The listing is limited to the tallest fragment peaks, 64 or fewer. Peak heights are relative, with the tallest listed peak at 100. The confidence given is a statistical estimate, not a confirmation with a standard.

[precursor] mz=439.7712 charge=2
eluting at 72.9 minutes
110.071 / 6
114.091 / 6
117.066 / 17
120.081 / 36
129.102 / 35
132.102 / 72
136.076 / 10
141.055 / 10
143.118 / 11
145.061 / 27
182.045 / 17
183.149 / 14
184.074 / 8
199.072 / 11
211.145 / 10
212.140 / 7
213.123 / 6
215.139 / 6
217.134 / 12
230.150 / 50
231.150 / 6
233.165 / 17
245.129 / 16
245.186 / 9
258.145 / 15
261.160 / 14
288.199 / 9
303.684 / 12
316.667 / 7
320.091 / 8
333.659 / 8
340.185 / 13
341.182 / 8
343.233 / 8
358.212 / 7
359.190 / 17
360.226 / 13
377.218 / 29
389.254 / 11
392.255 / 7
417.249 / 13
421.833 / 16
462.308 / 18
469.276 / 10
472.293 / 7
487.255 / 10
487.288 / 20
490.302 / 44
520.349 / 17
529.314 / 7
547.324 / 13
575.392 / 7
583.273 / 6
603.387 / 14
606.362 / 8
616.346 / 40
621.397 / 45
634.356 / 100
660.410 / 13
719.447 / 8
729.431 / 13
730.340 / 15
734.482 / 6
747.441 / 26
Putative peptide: SGLTKFIL
P(correct): 99%
Monoisotopic mass: 877.5273 Da | Share of listed intensity explained: 65% | Cleavages seen: 6 of 7 | Source protein: Interferon alpha-inducible protein 27, mitochondrial (IFI27, P40305) | Protein's organism: Homo sapiens | Observed mass: 877.528 Da
Annotation: y1-H2O (114.091); a2 (117.066); imm(F) (120.081); y1 (132.102); b2 (145.061); int. LT (215.139); a3 (230.150); int. FI-CO (233.165); y2 (245.186); b3 (258.145); int. FI (261.160); b4-H2O (341.182); int. LTK (343.233); b4 (359.190); int. TKF (377.218); int. KFI (389.254); y3 (392.255); b5-H2O (469.276); b5 (487.288); int. LTKF (490.302); y4 (520.349); y5-H2O (603.387); a6 (606.362); b6-H2O (616.346); y5 (621.397); b6 (634.356); a7 (719.447); b7-H2O (729.431); y6 (734.482); b7 (747.441)

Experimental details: The sample was taken from Homo sapiens. Conditions of this sample: extract: HLA-I bound peptides (immunoprecipitation). Note that the peptides were measured with no protease digestion. For these measurements the instrument was Orbitrap Fusion Lumos and fragmentation was done by HCD.